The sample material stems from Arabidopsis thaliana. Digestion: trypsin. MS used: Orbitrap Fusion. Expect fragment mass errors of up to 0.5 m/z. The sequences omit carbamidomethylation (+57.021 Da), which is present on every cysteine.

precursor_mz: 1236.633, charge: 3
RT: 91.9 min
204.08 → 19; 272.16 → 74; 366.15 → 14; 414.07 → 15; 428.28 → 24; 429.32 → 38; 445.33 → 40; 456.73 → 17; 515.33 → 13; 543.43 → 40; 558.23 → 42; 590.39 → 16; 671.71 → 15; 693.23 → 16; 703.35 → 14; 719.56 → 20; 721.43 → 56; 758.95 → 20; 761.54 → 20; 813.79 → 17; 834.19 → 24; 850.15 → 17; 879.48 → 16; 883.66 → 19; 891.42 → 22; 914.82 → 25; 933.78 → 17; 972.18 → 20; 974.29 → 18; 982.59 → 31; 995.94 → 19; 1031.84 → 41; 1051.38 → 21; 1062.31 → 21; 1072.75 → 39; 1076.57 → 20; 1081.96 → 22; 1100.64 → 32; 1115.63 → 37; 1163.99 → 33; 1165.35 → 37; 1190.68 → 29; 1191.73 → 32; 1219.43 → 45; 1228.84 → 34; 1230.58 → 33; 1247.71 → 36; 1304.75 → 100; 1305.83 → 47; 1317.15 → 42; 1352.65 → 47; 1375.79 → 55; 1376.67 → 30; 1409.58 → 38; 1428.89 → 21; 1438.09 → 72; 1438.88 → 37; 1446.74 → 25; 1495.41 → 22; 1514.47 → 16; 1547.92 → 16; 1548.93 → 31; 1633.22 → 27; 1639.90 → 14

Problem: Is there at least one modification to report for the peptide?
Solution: Yes. Modification entry: oxidation on M14.

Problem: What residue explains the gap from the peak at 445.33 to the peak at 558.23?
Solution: The distance between the peaks is 112.90, which fits the residue mass of leucine or isoleucine (L/I), 113.08.

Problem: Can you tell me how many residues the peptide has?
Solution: Residue count: 37.

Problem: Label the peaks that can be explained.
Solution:
y2 272.16
y4 428.28
b4 445.33
y5 543.43
b5 558.23
b6-H2O 703.35
b6 721.43
b8 891.42
b19²⁺ 995.94
b20²⁺ 1031.84
y10 or b10 1076.57
b11-H2O 1115.63
y11 1190.68
y12 1247.71
y13 1304.75
y13 isotope 1305.83
y27²⁺ or b27²⁺ 1317.15
y28²⁺ or b28²⁺ 1352.65
y14 1375.79
y14 isotope 1376.67
y29²⁺ 1409.58
y15-H2O or y30-H2O²⁺ 1428.89
y30²⁺ 1438.09
y15 1446.74
y16 1547.92

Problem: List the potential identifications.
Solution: {"SDIELYLGNAGTAM[Oxidation]RPLTAAVTAAGGNASYVLDGVPR": "confident"}

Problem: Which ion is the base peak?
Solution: m/z 1304.75 is y13: the last 13 residues (GGNASYVLDGVPR), charge 1+.

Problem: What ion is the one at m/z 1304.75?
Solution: m/z 1304.75 is due to y13, that is, the last 13 residues (GGNASYVLDGVPR), charge 1+.

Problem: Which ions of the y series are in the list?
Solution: y2, y4, y5, y11, y12, y13, y14, y15, y16, y29 and y30.

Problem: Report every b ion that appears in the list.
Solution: b4, b5, b6, b8, b19 and b20.